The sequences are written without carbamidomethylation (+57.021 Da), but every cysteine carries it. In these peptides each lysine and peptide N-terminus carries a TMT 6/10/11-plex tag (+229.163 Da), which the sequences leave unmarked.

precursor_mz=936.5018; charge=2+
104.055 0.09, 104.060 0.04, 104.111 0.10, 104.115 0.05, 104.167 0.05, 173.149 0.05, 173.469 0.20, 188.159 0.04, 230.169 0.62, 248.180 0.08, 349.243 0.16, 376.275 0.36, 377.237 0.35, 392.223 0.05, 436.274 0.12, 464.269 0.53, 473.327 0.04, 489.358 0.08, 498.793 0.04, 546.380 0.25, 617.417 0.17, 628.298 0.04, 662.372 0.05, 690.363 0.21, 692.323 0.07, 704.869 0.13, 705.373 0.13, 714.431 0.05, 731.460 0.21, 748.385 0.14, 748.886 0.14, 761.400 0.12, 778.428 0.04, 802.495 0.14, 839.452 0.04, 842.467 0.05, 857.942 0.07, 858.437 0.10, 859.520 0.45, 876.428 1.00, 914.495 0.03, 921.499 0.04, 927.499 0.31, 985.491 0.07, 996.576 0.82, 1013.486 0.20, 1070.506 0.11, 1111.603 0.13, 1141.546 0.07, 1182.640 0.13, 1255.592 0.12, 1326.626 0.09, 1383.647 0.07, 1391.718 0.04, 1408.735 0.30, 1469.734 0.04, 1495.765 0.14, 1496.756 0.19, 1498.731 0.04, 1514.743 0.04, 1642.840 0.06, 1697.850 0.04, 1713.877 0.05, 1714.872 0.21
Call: FSPEADHGANAGLK - high, 99%
PTMs: only the fixed ones | Calculated mass: 1870.9943 Da | Share of listed intensity explained: 84% | Protein's organism: Chaetomium thermophilum | Order not shown by the fragments: P3-E4
Interpreted peaks:
230.169,intact tag
349.243,a1
376.275,y1
377.237,b1
436.274,a2
464.269,b2
489.358,y2
498.793,y8 2+
546.380,y3
617.417,y4
628.298,b10 2+
662.372,a4
690.363,b4
692.323,b12 2+
704.869,y12 2+
705.373,y12 2+ iso1
714.431,y5-NH3
731.460,y5
748.385,y13 2+
748.886,y13 2+ iso1
761.400,b5
802.495,y6
859.520,y7
876.428,b6
927.499,precursor-H2O 2+
985.491,a7
996.576,y8
1013.486,b7
1070.506,b8
1111.603,y9
1141.546,b9
1182.640,y10
1255.592,b10
1326.626,b11
1383.647,b12
1391.718,y12-NH3
1408.735,y12
1495.765,y13
1496.756,y13 iso1

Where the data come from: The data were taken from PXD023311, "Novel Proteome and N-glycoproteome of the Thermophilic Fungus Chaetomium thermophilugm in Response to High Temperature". Taxon: Thermochaetoides thermophila. Sample details: strain: CGMCC 3.17990; material: mycelium; medium: CCM medium; time: 3 days growth; temperature: 30, 50 and 55 °C mixed in one TMT set; fraction: 16. The proteins were cleaved with trypsin. Recorded with HCD fragmentation (instrument: Q Exactive Plus).